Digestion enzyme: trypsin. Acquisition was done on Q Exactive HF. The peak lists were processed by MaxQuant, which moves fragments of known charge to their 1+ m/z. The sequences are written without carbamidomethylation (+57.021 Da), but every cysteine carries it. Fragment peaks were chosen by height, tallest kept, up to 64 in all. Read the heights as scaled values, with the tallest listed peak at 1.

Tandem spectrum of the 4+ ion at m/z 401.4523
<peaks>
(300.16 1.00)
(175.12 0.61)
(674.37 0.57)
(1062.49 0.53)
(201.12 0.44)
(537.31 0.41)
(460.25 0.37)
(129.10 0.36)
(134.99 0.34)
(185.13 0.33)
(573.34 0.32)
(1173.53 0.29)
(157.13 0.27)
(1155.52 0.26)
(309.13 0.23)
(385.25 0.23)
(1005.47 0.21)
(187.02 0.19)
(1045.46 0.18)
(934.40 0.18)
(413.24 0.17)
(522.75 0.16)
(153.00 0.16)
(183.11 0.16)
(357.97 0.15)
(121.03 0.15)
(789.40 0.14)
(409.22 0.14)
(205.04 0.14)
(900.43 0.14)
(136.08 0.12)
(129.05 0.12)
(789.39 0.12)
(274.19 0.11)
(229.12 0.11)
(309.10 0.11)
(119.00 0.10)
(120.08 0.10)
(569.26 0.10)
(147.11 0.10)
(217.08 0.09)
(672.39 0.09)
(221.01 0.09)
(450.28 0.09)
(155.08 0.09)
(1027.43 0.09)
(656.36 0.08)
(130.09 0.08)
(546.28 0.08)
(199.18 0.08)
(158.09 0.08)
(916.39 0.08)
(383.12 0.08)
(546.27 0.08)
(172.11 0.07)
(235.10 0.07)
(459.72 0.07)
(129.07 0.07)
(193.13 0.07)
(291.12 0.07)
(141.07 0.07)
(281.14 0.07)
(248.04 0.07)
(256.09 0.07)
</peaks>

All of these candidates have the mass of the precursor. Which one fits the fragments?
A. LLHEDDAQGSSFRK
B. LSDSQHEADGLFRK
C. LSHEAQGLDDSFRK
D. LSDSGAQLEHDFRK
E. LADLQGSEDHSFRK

Answer: E (LADLQGSEDHSFRK). Totals of matched b and y ions: 3 for A, 3 for B, 4 for C, 3 for D and 11 for E.

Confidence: 0.99
Peak identities: 120.08 imm(F), 129.10 y1-H2O, 130.09 y1-NH3, 147.11 y1, 157.13 a2, 185.13 b2, 201.12 DL-CO internal, 229.12 DL internal, 300.16 b3, 385.25 a4, 413.24 b4, 450.28 y3, 459.72 y7++, 522.75 y9-H2O++, 537.31 y4, 656.36 y5-H2O, 674.37 y5, 789.40 y6, 900.43 y7-H2O, 1005.47 y8, 1062.49 y9, 1173.53 y10-NH3